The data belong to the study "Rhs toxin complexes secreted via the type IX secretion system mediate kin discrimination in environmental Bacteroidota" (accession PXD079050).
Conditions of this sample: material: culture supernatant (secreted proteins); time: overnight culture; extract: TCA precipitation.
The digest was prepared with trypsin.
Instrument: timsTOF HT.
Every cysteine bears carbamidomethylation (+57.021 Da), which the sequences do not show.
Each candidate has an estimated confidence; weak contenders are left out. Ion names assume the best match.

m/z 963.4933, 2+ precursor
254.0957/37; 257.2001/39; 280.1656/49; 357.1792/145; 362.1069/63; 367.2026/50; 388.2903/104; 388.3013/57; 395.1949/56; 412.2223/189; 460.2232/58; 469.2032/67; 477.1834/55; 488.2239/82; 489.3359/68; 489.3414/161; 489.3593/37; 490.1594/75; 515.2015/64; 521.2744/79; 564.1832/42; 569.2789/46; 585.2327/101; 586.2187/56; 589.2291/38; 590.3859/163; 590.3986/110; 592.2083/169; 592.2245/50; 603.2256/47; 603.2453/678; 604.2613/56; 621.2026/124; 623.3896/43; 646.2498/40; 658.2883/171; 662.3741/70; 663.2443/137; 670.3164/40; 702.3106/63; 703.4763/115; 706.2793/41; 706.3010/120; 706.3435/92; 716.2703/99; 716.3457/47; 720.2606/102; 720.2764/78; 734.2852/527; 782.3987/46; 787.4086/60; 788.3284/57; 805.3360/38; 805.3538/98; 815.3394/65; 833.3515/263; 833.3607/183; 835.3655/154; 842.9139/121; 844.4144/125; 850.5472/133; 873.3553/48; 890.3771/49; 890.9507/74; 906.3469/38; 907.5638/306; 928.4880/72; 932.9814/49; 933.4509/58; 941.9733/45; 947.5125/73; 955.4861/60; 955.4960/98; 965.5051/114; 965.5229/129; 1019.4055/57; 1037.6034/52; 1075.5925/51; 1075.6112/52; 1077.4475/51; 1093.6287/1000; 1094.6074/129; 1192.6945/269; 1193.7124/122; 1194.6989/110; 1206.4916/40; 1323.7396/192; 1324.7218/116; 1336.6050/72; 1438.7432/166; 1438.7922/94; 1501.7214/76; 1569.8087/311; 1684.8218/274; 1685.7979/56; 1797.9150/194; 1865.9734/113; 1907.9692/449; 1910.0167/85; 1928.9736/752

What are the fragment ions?
y3 at 388.2903; y4 at 489.3414; y5 at 590.3859; y6 at 703.4763; y7 at 850.5472; y8 at 907.5638; y10 at 1093.6287; y11 at 1192.6945; y12 at 1323.7396; y12^2 at 662.3741; y13 at 1438.7432; y14 at 1569.8087; y15 at 1684.8218; y15^2 at 842.9139; y16 at 1797.9150; b4 at 357.1792; b5 at 488.2239; b6 at 603.2453; b7 at 734.2852; b8 at 833.3515; b9 at 890.3771; b10 at 1019.4055; b13 at 1336.6050; y2-H2O at 257.2001; y10-H2O at 1075.6112; y16-NH3^2 at 890.9507; b6-H2O at 585.2327; b7-H2O at 716.2703; b8-H2O at 815.3394; a5 at 460.2232; int(MDMV) at 477.1834

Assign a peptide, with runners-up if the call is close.
AGIDMDMVGEGFLTTLKK
Match probability: 0.99

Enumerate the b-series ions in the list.
b4, b5, b6, b7, b8, b9, b10 and b13.